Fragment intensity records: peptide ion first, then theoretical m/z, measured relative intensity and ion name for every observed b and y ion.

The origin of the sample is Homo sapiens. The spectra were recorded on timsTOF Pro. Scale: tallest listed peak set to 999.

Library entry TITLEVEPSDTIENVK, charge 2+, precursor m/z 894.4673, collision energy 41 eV
-----
215.139 [345] [b2]
246.181 [340] [y2]
316.187 [297] [b3]
360.224 [113] [y3]
429.271 [414] [b4]
489.267 [454] [y4]
558.313 [716] [b5]
602.351 [406] [y5]
657.382 [393] [b6]
703.398 [249] [y6]
786.424 [284] [b7]
818.425 [257] [y7]
905.457 [48] [y8]
970.509 [310] [b9]
1002.510 [999] [y9]
1131.553 [855] [y10]
1186.584 [183] [b11]
1230.621 [371] [y11]
1359.664 [284] [y12]
1472.748 [196] [y13]
1573.796 [113] [y14]
-----

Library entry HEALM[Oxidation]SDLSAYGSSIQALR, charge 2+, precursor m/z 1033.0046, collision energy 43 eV
-----
267.109 [999] [b2]
598.265 [610] [b5]
774.447 [986] [y7]
800.324 [208] [b7]
831.468 [726] [y8]
913.408 [182] [b8]
994.532 [311] [y9]
1065.569 [415] [y10]
1234.541 [389] [b11]
1265.685 [545] [y12]
1467.744 [130] [y14]
-----

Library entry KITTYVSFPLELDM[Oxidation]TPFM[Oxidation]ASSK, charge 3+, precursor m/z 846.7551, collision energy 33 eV
-----
343.234 [279] [b3]
392.214 [643] [y4]
519.287 [229] [b9^2+]
539.249 [279] [y5]
607.345 [508] [b5]
630.286 [652] [y11^2+]
640.350 [703] [b11^2+]
686.318 [229] [y6]
694.807 [618] [y12^2+]
696.892 [677] [b12^2+]
706.413 [85] [b6]
754.406 [584] [b13^2+]
783.371 [262] [y7]
793.445 [262] [b7]
827.923 [999] [b14^2+]
884.418 [398] [y8]
940.514 [102] [b8]
1000.508 [339] [b17^2+]
1109.544 [313] [b19^2+]
1146.481 [330] [y10]
1196.576 [635] [b21^2+]
1388.607 [372] [y12]
-----

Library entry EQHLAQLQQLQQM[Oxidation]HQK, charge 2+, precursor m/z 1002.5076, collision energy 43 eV
-----
395.167 [804] [b3]
412.230 [999] [y3]
508.251 [471] [b4]
559.266 [712] [y4]
579.289 [586] [b5]
687.324 [448] [y5]
707.347 [344] [b6]
815.383 [632] [y6]
820.431 [609] [b7]
928.467 [850] [y7]
1056.526 [884] [y8]
1184.584 [310] [y9]
1189.632 [586] [b10]
1297.668 [459] [y10]
1425.727 [815] [y11]
1609.848 [425] [y13]
-----

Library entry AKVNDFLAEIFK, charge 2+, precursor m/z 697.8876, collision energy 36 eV
-----
294.181 [761] [y2]
299.208 [500] [b3]
407.265 [583] [y3]
528.278 [725] [b5]
536.308 [761] [y4]
607.345 [464] [y5]
720.429 [309] [y6]
788.430 [476] [b7]
859.467 [119] [b8]
867.497 [999] [y7]
982.524 [714] [y8]
988.510 [630] [b9]
1096.567 [416] [y9]
1101.594 [345] [b10]
1195.636 [523] [y10]
-----

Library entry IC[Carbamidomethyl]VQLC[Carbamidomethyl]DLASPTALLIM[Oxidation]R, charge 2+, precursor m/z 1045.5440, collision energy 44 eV
-----
274.122 [588] [b2]
322.154 [435] [y2]
373.190 [660] [b3]
435.238 [620] [y3]
501.249 [975] [b4]
548.323 [758] [y4]
614.333 [637] [b5]
661.407 [403] [y5]
732.444 [443] [y6]
774.364 [362] [b6]
833.491 [226] [y7]
889.391 [419] [b7]
930.544 [999] [y8]
1002.475 [733] [b8]
1017.576 [806] [y9]
1073.512 [491] [b9]
1088.613 [387] [y10]
1160.544 [346] [b10]
1201.697 [403] [y11]
1316.724 [758] [y12]
1429.681 [282] [b13]
1476.755 [370] [y13]
-----

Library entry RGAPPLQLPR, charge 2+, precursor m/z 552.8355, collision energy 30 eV
-----
214.130 [139] [b2]
272.172 [999] [y2]
285.167 [349] [b3]
382.220 [813] [b4]
385.256 [488] [y3]
513.314 [662] [y4]
592.357 [581] [b6]
626.398 [616] [y5]
720.415 [627] [b7]
723.451 [790] [y6]
820.504 [743] [y7]
833.499 [163] [b8]
891.541 [720] [y8]
930.552 [163] [b9]
-----

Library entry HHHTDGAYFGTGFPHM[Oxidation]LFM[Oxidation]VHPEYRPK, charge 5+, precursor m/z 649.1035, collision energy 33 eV
-----
244.166 [163] [y2]
275.125 [188] [b2]
314.633 [351] [b5^2+]
343.144 [315] [b6^2+]
378.662 [999] [b7^2+]
395.216 [248] [y6^2+]
400.267 [251] [y3]
412.184 [216] [b3]
460.194 [262] [b8^2+]
463.746 [35] [y7^2+]
513.232 [145] [b4]
513.280 [128] [y8^2+]
533.728 [255] [b9^2+]
562.239 [351] [b10^2+]
563.330 [181] [y4]
586.798 [191] [y9^2+]
612.763 [216] [b11^2+]
628.259 [198] [b5]
641.273 [170] [b12^2+]
660.332 [124] [y10^2+]
685.280 [524] [b6]
692.373 [163] [y5]
716.874 [315] [y11^2+]
756.317 [429] [b7]
789.425 [634] [y6]
790.392 [326] [y12^2+]
858.921 [135] [y13^2+]
907.447 [42] [y14^2+]
919.381 [149] [b8]
926.484 [149] [y7]
1009.492 [216] [y16^2+]
1025.553 [163] [y8]
1035.457 [170] [b18^2+]
1066.449 [113] [b9]
1088.527 [128] [y18^2+]
1123.470 [99] [b10]
1172.588 [81] [y9]
-----

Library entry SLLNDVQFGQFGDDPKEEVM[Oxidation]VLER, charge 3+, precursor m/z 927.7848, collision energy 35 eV
-----
201.123 [593] [b2]
314.207 [837] [b3]
428.250 [581] [b4]
543.277 [906] [b5]
623.329 [918] [y10^2+]
642.346 [639] [b6]
663.349 [441] [y5]
680.842 [546] [y11^2+]
762.418 [360] [y6]
766.867 [302] [y13^2+]
770.404 [616] [b7]
840.401 [569] [y14^2+]
904.430 [290] [y15^2+]
917.473 [581] [b8]
932.941 [859] [y16^2+]
974.494 [488] [b9]
1006.475 [639] [y17^2+]
1020.503 [476] [y8]
1070.504 [999] [y18^2+]
1102.553 [546] [b10]
1120.039 [964] [y19^2+]
1177.552 [488] [y20^2+]
1234.574 [627] [y21^2+]
1291.116 [779] [y22^2+]
1304.118 [639] [b23^2+]
1360.678 [128] [y11]
-----